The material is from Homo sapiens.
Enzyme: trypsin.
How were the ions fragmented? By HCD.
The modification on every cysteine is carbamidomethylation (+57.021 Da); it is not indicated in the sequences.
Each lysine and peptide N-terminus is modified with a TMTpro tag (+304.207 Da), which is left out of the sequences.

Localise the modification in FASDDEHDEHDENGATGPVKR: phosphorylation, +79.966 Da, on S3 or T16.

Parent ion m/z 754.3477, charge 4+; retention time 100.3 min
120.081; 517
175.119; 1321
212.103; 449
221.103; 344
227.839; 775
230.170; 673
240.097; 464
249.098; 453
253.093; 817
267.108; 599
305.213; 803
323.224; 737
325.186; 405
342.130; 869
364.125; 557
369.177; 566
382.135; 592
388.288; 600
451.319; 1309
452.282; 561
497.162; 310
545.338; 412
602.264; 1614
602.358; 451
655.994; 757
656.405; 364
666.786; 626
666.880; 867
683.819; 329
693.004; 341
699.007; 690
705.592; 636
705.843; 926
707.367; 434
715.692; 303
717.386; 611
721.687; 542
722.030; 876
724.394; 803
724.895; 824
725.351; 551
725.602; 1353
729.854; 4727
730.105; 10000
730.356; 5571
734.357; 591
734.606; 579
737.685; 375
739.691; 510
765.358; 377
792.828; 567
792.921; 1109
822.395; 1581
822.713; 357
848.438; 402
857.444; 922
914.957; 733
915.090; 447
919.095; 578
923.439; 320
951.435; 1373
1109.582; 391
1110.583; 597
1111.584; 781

The ion evidence from y10^2 at 666.880, y12^2 at 792.921 and y13^2 at 857.444 matches a modified S3 and not a modification on T16. The modified residue is S3: FAS[Phospho]DDEHDEHDENGATGPVKR.

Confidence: 99%
Fragment matches:
  120.081 immonium F
  175.119 y1
  305.213 tag ion
  364.125 internal DEH-H2O
  382.135 internal DEH
  452.282 b1
  497.162 internal DDEH
  545.338 y8^2
  602.264 b8-H3PO4^2
  602.358 y9^2
  655.994 y15^3
  666.786 b9-H3PO4^2
  666.880 y10^2
  699.007 y16^3
  707.367 b4-H3PO4
  724.394 y11^2
  724.895 y11^2 iso1
  729.854 precursor-H3PO4^4
  730.105 precursor-H3PO4^4 iso1
  730.356 precursor-H3PO4^4 iso2
  792.828 b11-H3PO4^2
  792.921 y12^2
  822.395 b5-H3PO4
  848.438 y13-H2O^2
  857.444 y13^2
  914.957 y14^2
  951.435 b6-H3PO4